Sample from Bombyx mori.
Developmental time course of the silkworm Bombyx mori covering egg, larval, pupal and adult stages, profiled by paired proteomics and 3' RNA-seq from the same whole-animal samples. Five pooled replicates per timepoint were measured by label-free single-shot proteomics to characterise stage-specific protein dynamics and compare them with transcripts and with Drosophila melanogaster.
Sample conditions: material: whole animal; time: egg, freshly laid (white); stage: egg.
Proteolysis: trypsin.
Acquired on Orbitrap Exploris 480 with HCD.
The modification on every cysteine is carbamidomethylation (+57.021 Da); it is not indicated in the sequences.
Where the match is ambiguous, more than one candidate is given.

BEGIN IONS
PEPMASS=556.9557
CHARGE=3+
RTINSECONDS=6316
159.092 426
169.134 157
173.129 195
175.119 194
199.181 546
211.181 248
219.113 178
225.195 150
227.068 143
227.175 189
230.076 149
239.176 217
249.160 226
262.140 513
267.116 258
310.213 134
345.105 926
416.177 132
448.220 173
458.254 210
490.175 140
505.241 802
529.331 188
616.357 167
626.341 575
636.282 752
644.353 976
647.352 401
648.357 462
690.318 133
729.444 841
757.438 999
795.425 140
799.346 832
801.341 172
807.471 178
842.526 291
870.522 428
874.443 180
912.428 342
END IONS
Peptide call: RPFGVSILYMGWDK (99%)
Formula: C79H117N19O19S; Mass error: -2.5 ppm; Matched intensity: 64%; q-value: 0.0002; Species: Bombyx mori; Residues whose order the peaks leave open: R1-G4, V5-S6, D13-K14
Fragment assignments: {"262.140": "y(2)", "448.220": "y(3)", "505.241": "y(4)", "636.282": "y(5)", "799.346": "y(6)", "912.428": "y(7)", "458.254": "b(4)", "644.353": "b(6)", "757.438": "b(7)", "870.522": "b(8)", "626.341": "b(6)-18", "616.357": "a(6)", "729.444": "a(7)", "842.526": "a(8)", "199.181": "int IL-28", "227.175": "int IL", "490.175": "int MGWD", "159.092": "W immonium"}